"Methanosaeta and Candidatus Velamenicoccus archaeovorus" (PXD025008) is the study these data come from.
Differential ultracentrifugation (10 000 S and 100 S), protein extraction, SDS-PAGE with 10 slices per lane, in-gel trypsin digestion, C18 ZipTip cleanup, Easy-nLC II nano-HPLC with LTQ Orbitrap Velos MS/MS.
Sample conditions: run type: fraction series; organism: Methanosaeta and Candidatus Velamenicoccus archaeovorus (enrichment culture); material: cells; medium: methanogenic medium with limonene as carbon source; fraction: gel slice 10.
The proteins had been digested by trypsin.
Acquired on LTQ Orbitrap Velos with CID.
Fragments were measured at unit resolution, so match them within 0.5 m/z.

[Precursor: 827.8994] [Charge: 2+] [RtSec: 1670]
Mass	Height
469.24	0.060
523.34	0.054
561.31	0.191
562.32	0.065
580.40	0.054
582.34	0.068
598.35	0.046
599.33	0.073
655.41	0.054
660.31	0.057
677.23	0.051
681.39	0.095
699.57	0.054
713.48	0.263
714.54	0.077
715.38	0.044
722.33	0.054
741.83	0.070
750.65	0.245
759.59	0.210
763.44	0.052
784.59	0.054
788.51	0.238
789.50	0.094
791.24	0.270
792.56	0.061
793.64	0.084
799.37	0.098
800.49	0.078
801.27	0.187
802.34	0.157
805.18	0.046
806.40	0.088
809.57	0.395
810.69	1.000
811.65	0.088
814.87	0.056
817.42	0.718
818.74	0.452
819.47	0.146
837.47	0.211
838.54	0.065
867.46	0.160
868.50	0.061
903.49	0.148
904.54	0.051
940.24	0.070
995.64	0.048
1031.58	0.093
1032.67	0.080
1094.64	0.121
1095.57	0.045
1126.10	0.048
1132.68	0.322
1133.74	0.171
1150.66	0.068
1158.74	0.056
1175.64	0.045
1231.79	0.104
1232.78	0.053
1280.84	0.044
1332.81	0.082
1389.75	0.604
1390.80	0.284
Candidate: HQGTVTQDQVWAER
P(correct): 99%
Modifications: none | Molecular formula: C70H107N23O24 | Monoisotopic mass: 1653.7859 Da | Error: -1.0 ppm | Share of listed intensity explained: 43% | Measured neutral mass: 1653.784 Da
Matched peaks: 523.34 b5 | 561.31 y4 | 562.32 y4 M+1 | 660.31 y5 | 750.65 y13-H2O(2+) | 759.59 y13(2+) | 788.51 y6 | 789.50 y6 M+1 | 818.74 parent-H2O(2+) | 867.46 b8 | 868.50 b8 M+1 | 903.49 y7 | 904.54 y7 M+1 | 995.64 b9 | 1031.58 y8 | 1094.64 b10 | 1095.57 b10 M+1 | 1132.68 y9 | 1133.74 y9 M+1 | 1231.79 y10 | 1232.78 y10 M+1 | 1332.81 y11 | 1389.75 y12 | 1390.80 y12 M+1